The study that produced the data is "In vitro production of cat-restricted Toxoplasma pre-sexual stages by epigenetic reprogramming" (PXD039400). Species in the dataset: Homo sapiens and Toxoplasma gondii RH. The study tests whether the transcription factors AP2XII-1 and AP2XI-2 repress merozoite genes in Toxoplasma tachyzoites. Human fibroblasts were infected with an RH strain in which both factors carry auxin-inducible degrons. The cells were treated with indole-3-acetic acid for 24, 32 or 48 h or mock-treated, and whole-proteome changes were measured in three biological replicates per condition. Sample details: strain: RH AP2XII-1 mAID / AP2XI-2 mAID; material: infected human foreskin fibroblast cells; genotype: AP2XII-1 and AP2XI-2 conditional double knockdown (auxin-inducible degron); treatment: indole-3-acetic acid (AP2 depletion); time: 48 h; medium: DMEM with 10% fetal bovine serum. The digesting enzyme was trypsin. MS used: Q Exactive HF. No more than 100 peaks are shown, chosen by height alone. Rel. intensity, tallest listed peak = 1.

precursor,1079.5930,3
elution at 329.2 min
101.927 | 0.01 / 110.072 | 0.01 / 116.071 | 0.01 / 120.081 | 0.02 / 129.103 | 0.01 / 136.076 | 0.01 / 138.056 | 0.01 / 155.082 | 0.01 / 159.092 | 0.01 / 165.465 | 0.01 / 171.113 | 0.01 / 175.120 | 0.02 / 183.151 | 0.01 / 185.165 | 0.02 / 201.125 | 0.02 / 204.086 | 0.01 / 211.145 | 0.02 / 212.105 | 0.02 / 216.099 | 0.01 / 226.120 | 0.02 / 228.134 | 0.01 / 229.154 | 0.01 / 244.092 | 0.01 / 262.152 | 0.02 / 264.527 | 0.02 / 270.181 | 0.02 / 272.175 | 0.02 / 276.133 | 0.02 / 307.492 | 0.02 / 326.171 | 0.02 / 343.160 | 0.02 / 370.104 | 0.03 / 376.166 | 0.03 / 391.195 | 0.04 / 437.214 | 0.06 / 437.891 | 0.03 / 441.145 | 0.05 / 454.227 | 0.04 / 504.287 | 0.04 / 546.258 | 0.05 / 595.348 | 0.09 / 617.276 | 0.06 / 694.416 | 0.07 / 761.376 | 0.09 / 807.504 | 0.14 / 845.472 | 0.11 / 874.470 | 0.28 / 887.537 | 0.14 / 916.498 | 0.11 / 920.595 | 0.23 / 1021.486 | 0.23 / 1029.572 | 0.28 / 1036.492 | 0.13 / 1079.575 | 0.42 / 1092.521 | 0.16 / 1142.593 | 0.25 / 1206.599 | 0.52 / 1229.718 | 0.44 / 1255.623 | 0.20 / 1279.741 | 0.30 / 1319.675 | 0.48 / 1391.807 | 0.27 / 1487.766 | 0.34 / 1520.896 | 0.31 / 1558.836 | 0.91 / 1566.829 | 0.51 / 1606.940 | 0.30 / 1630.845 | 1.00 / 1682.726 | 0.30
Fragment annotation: y1 = 175.120; y2 = 262.152; y3 = 391.195; y4 = 504.287; y6 = 761.376; y7 = 874.470; y8 = 1021.486; y9 = 1092.521; y10 = 1206.599; y11 = 1319.675; y14 = 1630.845; b6 = 694.416; b7 = 807.504; b8 = 920.595; b13 = 1391.807; b15 = 1606.940; b2-NH3^2 = 120.081; b11-H2O^2 = 595.348; b23-H2O^2 = 1229.718; internal-IG = 171.113; internal-LP-CO = 183.151; internal-LP = 211.145; internal-QS = 216.099; internal-LN = 228.134; internal-PVE = 326.171
Potential peptides:
1. RVLPVELIGTEALQSPTLLNAM(+15.99)LEQIESR (99%)
Precursor error: +2.6 ppm; Bonds covered: 15 of 28; Measured neutral mass: 3235.757 Da